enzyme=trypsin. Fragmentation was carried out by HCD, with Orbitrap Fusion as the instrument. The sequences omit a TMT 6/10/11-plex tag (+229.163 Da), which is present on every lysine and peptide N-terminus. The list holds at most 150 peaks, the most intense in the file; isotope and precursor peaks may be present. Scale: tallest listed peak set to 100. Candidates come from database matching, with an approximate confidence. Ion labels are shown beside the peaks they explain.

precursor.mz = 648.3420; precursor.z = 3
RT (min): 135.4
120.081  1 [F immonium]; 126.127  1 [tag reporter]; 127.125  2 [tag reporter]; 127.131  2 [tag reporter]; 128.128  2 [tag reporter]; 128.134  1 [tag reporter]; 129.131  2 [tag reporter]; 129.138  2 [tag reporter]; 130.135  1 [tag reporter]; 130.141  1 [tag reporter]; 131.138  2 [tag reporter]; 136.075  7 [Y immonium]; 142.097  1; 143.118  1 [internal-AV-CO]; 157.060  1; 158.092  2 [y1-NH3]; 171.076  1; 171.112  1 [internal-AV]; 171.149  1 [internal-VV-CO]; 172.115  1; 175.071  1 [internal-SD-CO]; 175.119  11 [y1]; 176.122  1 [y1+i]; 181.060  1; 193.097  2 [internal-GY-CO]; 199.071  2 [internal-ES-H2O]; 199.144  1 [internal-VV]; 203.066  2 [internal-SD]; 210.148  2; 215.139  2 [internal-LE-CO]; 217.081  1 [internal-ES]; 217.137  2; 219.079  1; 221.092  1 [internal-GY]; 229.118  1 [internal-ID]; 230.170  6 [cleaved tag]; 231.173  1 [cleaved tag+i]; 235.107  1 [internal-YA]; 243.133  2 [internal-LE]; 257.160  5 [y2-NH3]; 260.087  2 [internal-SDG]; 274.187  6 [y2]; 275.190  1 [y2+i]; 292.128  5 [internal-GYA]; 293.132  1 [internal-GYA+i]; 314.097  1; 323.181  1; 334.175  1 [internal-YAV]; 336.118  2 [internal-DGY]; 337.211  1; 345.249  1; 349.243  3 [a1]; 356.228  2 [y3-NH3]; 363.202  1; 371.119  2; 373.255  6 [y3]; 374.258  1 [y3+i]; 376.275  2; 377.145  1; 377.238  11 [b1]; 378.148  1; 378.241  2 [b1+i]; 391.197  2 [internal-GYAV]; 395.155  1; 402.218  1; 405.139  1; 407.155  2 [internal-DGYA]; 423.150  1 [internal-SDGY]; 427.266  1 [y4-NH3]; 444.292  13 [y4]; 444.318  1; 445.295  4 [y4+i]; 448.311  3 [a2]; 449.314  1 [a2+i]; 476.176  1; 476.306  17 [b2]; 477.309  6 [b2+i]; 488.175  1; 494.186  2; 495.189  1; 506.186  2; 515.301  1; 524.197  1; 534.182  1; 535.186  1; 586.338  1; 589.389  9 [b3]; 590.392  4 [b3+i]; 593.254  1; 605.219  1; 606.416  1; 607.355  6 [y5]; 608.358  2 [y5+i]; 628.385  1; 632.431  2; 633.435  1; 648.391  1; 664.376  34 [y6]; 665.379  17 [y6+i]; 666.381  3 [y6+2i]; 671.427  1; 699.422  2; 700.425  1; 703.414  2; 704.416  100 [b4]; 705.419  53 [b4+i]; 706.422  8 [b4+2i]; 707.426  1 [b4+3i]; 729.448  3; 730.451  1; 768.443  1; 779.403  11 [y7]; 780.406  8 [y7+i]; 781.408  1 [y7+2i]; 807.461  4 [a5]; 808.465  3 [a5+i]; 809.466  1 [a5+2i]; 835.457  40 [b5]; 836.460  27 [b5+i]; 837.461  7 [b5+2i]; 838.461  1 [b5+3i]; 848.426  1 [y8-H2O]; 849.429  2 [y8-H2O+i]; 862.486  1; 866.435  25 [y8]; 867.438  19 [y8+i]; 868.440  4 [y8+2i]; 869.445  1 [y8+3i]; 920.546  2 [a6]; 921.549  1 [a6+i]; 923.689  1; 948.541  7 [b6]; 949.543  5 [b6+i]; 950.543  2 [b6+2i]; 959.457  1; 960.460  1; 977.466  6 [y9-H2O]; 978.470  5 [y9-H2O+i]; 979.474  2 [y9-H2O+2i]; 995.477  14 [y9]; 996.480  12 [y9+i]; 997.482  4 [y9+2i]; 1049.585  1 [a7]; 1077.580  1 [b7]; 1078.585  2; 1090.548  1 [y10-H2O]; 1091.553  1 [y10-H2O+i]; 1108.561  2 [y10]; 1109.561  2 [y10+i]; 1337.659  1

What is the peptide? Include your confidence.
FVIDMLESDGYAVVR
Certainty: 0.99

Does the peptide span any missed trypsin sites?
No site was missed.

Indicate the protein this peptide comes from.
Uncharacterized protein, isoform H (CG17926, M9NFP8), residues 1619 to 1633; number of other genes with the same peptide: 4.